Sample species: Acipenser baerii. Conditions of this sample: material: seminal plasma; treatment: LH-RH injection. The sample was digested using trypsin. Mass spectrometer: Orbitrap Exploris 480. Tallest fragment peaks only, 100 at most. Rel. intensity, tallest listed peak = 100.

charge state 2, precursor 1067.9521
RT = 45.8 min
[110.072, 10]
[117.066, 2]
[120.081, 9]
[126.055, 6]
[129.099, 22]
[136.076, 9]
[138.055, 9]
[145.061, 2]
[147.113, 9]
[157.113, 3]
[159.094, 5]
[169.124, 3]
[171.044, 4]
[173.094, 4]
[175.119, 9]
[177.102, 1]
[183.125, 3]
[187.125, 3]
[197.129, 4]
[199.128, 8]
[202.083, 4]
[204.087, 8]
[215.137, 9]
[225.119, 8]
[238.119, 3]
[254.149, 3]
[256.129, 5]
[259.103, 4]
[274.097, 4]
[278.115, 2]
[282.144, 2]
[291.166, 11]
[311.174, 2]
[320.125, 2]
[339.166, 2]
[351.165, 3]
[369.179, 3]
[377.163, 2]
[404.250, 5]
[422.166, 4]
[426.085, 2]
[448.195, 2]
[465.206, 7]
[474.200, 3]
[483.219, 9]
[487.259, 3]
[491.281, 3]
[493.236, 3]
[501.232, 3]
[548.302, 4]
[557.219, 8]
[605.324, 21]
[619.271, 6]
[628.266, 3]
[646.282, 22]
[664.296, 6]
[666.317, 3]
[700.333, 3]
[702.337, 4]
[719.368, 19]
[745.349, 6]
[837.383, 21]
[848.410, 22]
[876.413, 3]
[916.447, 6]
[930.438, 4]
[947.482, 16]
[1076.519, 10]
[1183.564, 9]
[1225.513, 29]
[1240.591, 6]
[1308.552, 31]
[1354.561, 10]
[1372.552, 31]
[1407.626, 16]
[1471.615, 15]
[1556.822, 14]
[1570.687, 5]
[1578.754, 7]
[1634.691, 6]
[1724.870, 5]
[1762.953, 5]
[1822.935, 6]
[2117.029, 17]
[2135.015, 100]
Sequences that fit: {"ELGSNYVM[Oxidation]C[Methylthio]EVENGGSLGSK": "almost certain"}
Calculated mass: 2133.9017 Da
Bond coverage: 14 of 19
Precursor neutral mass: 2133.890 Da
Fragment annotation: 147.113 -> y1, 291.166 -> y3, 404.250 -> y4, 491.281 -> y5, 548.302 -> y6, 605.324 -> y7, 719.368 -> y8, 848.410 -> y9, 947.482 -> y10, 1076.519 -> y11, 1225.513 -> y12, 1372.552 -> y13, 1471.615 -> y14, 1634.691 -> y15, 501.232 -> b5, 664.296 -> b6, 702.337 -> y8-NH3, 1308.552 -> y13-CH4SO, 1407.626 -> y14-CH4SO, 1570.687 -> y15-CH4SO, 282.144 -> b3-H2O, 369.179 -> b4-H2O, 483.219 -> b5-H2O, 646.282 -> b6-H2O, 745.349 -> b7-H2O, 215.137 -> a2, 202.083 -> internal GGS, 259.103 -> internal GSN, 422.166 -> internal GSNY, 426.085 -> internal M[Oxidation]C[Methylthio]E, 136.076 -> Y immonium